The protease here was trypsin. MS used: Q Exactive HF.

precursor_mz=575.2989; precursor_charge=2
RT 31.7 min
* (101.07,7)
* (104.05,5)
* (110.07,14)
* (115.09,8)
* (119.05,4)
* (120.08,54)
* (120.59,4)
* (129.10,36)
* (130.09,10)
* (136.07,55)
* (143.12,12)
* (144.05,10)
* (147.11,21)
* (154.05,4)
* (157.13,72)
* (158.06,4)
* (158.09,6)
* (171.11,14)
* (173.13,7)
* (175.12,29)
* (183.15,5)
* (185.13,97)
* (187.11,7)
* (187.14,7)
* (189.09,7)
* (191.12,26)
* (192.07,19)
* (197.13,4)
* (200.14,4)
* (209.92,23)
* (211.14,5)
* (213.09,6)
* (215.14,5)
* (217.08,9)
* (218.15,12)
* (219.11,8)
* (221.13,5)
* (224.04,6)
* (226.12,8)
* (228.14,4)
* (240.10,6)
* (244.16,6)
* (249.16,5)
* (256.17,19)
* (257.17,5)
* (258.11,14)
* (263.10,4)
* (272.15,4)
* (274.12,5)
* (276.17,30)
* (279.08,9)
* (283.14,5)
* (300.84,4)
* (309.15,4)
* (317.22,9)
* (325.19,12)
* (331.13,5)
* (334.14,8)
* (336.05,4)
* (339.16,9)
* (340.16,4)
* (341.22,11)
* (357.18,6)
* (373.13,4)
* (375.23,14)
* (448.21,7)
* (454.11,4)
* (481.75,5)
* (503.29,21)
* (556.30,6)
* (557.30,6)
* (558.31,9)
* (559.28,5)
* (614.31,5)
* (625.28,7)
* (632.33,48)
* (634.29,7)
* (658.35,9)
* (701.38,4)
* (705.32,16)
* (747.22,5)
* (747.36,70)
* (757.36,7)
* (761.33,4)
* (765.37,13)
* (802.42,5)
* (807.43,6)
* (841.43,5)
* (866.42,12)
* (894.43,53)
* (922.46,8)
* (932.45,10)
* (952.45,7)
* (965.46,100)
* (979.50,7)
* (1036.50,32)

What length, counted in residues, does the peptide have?
Residues: 10.

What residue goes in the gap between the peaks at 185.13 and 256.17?
A residue mass of 71.04, that of alanine (A), matches the observed gap of 71.04.

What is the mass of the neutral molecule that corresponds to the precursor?
1148.583 Da, which is the difference m/z − 1.00728 multiplied by 2.

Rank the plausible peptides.
LAAFDEQVTR (0.99)

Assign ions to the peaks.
[(175.12, "y1"), (276.17, "y2"), (375.23, "y3"), (503.29, "y4"), (632.33, "y5"), (747.36, "y6"), (894.43, "y7"), (965.46, "y8"), (1036.50, "y9"), (185.13, "b2"), (256.17, "b3"), (158.09, "y1-NH3"), (157.13, "a2"), (191.12, "int(AF-CO)"), (219.11, "int(AF)"), (240.10, "int(EQ-H2O)"), (258.11, "int(EQ)"), (263.10, "int(FD)"), (334.14, "int(AFD)"), (339.16, "int(EQV-H2O)"), (357.18, "int(EQV)"), (373.13, "int(DEQ)"), (101.07, "Imm-Q"), (120.08, "Imm-F")]

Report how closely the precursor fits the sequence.
m/z calculated: 575.2986. Resulting error: +0.6 ppm.